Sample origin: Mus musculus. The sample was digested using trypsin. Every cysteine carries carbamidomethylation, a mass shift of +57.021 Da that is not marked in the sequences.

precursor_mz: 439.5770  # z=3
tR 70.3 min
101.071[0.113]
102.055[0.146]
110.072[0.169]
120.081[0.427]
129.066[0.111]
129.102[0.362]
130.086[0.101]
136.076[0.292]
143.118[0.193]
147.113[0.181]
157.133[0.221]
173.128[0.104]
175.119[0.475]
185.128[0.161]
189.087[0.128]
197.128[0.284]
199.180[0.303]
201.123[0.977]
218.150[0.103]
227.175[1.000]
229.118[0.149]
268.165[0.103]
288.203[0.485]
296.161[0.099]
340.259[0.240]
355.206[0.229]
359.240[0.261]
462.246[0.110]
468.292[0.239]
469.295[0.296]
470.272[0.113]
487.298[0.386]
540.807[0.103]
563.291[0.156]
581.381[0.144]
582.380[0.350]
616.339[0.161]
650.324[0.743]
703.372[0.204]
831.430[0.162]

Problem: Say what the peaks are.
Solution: 175.119 y1; 288.203 y2; 359.240 y3; 487.298 y4; 616.339 y5; 703.372 y6; 831.430 y8; 185.128 b2; 470.272 y4-NH3; 268.165 b3-H2O; 157.133 a2; 101.071 imm. Q; 102.055 imm. E

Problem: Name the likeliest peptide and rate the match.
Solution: LATSLGASEQALR, secure, 99%